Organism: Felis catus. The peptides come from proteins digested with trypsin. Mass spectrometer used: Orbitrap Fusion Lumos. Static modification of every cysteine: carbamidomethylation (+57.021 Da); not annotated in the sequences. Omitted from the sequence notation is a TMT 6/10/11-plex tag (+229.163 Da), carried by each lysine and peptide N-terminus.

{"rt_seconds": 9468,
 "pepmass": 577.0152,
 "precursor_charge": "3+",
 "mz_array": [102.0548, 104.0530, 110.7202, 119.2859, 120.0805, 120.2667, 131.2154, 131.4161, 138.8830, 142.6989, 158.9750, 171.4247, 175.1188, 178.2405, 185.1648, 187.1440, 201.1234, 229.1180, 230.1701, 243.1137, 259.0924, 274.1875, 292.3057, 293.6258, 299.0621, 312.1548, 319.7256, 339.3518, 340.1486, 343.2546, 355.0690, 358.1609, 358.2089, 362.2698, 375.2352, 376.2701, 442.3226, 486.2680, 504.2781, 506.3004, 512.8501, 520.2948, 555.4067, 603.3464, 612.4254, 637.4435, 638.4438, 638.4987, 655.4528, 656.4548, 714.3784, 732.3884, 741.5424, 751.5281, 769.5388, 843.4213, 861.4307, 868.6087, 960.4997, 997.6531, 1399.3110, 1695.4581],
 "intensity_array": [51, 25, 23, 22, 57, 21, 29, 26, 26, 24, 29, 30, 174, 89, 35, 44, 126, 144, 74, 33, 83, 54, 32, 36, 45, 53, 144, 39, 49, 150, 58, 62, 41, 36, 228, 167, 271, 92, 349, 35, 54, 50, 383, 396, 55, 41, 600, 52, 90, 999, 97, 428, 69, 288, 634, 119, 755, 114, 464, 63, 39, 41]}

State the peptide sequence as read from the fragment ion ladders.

From precursor m/z 577.0152 and charge 3+, the neutral mass comes to 1728.024 Da.

Reading from the C-terminal end, the y series starts at water plus a proton (19.018):
y1 175.1188: +156.1010 = R
y2 274.1875: +99.0687 = V
y3 375.2352: +101.0477 = T
y4 504.2781: +129.0429 = E
y5 603.3464: +99.0683 = V
y6 732.3884: +129.0420 = E
y7 861.4307: +129.0423 = E
y8 960.4997: +99.0690 = V
Going from the last y ion to the whole peptide (MH+): 768.53 = a stretch of undetermined residues

From the N-terminus, the b series, with one proton (1.007) as its origin:
b1 343.2546: +342.2473 = L/I with the terminal +229.16
b2 442.3226: +99.0680 = V
b3 555.4067: +113.0841 = L/I
b4 656.4548: +101.0481 = T
b5 769.5388: +113.0840 = L/I
b6 868.6087: +99.0699 = V
b7 997.6531: +129.0444 = E

The sequence assigned to this spectrum is IVITIVEEVETVR, and its computed mass is 1728.024 Da. The ladders do not distinguish L from I.

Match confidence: 99%
Peak annotations:
102.0548 → immonium E
175.1188 → y1
201.1234 → internal-TV
229.1180 → internal-VE
230.1701 → intact tag
259.0924 → internal-EE
274.1875 → y2
340.1486 → internal-VEE-H2O
343.2546 → b1
358.1609 → internal-VEE
358.2089 → y3-NH3
375.2352 → y3
442.3226 → b2
486.2680 → y4-H2O
504.2781 → y4
555.4067 → b3
603.3464 → y5
638.4438 → b4-H2O
656.4548 → b4
714.3784 → y6-H2O
732.3884 → y6
741.5424 → a5
751.5281 → b5-H2O
769.5388 → b5
843.4213 → y7-H2O
861.4307 → y7
868.6087 → b6
960.4997 → y8
997.6531 → b7